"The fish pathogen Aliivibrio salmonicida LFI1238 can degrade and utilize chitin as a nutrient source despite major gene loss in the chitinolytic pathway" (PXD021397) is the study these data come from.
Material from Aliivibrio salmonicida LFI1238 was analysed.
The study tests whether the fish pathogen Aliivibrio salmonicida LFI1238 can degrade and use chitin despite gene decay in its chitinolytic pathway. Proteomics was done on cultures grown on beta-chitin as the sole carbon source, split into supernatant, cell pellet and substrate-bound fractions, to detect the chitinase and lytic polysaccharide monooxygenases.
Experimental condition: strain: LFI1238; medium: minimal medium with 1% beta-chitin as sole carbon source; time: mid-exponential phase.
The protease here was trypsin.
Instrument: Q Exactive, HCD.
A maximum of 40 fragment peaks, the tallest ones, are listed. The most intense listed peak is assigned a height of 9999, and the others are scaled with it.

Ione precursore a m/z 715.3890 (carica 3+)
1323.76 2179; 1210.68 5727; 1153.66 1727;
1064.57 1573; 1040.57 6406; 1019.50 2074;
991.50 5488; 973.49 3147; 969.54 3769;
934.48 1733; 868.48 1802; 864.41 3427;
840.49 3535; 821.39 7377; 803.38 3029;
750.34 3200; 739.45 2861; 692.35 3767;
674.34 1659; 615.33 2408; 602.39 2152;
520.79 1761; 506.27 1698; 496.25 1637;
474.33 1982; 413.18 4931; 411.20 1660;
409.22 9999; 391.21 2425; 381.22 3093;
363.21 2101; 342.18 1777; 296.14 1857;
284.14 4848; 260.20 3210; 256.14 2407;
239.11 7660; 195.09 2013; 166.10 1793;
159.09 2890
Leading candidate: HTGLPWELGLAETHQTLLK - 0.99
Chemical formula: C98H154N26O28
Monoisotopic mass: 2143.1426 Da
Precursor mass error: +1.2 ppm
Explained intensity: 84%
Backbone bonds with an ion: 15 of 18
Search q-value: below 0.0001
Protein: Glutamate synthase [NADPH] large chain (gltB, B6EKZ4)
Protein positions: 1071-1089
Protein's organism: Aliivibrio salmonicida
Precursor neutral mass: 2143.145 Da
Order not fixed by the main ion series: H1-T2, T16-L17, L18-K19
Peaks accounted for:
159.09,imm(W)
239.11,b(2)
256.14,int(PW-CO)
260.20,y(2)
284.14,int(PW)
296.14,b(3)
381.22,a(4)
391.21,b(4)-H2O
409.22,b(4)
411.20,b(7) 2+
413.18,int(PWE)
474.33,y(4)
496.25,b(9) 2+
506.27,b(5)
520.79,y(9) 2+
602.39,y(5)
674.34,b(6)-H2O
692.35,b(6)
739.45,y(6)
803.38,b(7)-H2O
821.39,b(7)
840.49,y(7)
868.48,y(15) 2+
934.48,b(8)
969.54,y(8)
973.49,b(9)-H2O
991.50,b(9)
1040.57,y(9)
1153.66,y(10)
1210.68,y(11)
1323.76,y(12)